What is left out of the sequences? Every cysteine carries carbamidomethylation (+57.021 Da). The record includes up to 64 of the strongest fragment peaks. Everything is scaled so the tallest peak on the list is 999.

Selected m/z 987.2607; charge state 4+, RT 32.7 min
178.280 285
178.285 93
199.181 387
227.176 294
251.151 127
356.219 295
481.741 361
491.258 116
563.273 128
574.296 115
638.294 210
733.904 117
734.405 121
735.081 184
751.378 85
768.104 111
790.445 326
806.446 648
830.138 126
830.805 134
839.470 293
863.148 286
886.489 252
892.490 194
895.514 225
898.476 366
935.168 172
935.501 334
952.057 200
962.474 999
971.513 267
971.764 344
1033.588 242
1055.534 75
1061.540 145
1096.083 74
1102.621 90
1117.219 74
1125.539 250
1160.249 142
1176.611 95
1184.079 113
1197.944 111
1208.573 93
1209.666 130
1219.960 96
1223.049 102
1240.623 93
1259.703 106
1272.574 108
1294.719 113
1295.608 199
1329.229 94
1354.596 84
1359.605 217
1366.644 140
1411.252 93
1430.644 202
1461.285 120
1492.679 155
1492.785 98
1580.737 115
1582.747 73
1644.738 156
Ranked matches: {"LLELKENNIRNELPLIYHVDVASM(+15.99)YPNIM(+15.99)TTNR": "confident, 99%"}
Modifications: oxidation on M24 and oxidation on M29 | Elemental formula: C173H281N47O54S2 | Calculated mass: 3945.0128 Da | Share of listed intensity explained: 69% | Backbone bonds with an ion: 20 of 32 | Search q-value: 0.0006 | Observed mass: 3945.014 Da
Assigned peaks:
y4: 491.258
y5: 638.294
y6: 751.378
y8: 962.474
y8(2+): 481.741
y9: 1125.539
y9(2+): 563.273
y10: 1272.574
y11: 1359.605
y12: 1430.644
y14: 1644.738
y20(2+): 1184.079
y21(2+): 1240.623
y28(3+): 1117.219
b2: 227.176
b3: 356.219
b12(2+): 733.904
b13(2+): 790.445
b15(2+): 895.514
b16(2+): 952.057
b17(2+): 1033.588
b18(3+): 735.081
b19(3+): 768.104
b20(3+): 806.446
b21(3+): 839.470
b22(3+): 863.148
b24(2+): 1411.252
b25(2+): 1492.785
b31(3+): 1219.960
y5-64: 574.296
y8-64: 898.476
y9-64: 1061.540
y10-64: 1208.573
y11-64: 1295.608
y12-64: 1366.644
y14-64: 1580.737
b23-17(2+): 1329.229
a2: 199.181
b12(2+) M+1: 734.405

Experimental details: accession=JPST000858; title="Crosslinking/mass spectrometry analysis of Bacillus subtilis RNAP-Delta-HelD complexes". Sample details: organism: Bacillus subtilis; material: purified RNA polymerase complex; genotype: RNAP from helD and rpoE (delta) deletion strain; treatment: HelD added; extract: SEC-enriched crosslinked peptides; fraction: SEC fraction 5. The peptides result from digestion with trypsin. MS instrument: Orbitrap Fusion Lumos.